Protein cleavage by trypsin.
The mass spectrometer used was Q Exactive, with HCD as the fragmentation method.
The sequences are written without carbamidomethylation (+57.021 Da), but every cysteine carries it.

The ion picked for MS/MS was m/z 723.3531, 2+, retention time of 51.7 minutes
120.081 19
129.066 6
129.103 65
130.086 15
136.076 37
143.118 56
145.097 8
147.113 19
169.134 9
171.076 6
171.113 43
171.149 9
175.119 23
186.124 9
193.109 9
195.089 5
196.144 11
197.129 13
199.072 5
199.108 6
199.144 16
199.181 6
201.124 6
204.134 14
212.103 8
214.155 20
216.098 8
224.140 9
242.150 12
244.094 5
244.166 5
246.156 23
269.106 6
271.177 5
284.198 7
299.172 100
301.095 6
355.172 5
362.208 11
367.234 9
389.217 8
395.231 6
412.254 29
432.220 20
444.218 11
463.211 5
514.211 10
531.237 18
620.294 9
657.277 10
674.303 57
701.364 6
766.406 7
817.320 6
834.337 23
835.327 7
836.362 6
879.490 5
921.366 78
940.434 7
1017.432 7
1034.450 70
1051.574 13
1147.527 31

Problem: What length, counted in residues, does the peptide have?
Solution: 12 residues long.

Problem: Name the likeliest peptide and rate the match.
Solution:
1. GIQILSCPNCQR	99%

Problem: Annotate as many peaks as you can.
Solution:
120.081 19 ?
129.066 6 ?
129.103 65 ?
130.086 15 ?
136.076 37 ?
143.118 56 a(2)
145.097 8 ?
147.113 19 ?
169.134 9 ?
171.076 6 ?
171.113 43 b(2)
171.149 9 ?
175.119 23 y(1)
186.124 9 ?
193.109 9 ?
195.089 5 ?
196.144 11 ?
197.129 13 ?
199.072 5 ?
199.108 6 ?
199.144 16 ?
199.181 6 ?
201.124 6 internal-LS
204.134 14 ?
212.103 8 internal-PN
214.155 20 internal-IQ-CO
216.098 8 ?
224.140 9 ?
242.150 12 internal-IQ
244.094 5 ?
244.166 5 ?
246.156 23 ?
269.106 6 ?
271.177 5 a(3)
284.198 7 ?
299.172 100 b(3)
301.095 6 ?
355.172 5 ?
362.208 11 ?
367.234 9 ?
389.217 8 ?
395.231 6 b(4)-NH3
412.254 29 b(4)
432.220 20 ?
444.218 11 ?
463.211 5 y(3)
514.211 10 ?
531.237 18 ?
620.294 9 ?
657.277 10 y(5)-NH3
674.303 57 y(5)
701.364 6 ?
766.406 7 ?
817.320 6 y(6)-NH3
834.337 23 y(6)
835.327 7 ?
836.362 6 ?
879.490 5 ?
921.366 78 y(7)
940.434 7 ?
1017.432 7 y(8)-NH3
1034.450 70 y(8)
1051.574 13 ?
1147.527 31 y(9)

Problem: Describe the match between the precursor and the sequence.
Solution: The calculated m/z equals 723.3530; accordingly, the error equals +0.1 ppm.

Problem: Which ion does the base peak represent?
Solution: Peak m/z 299.172 -> b(3): the first 3 residues (GIQ), charge 1+.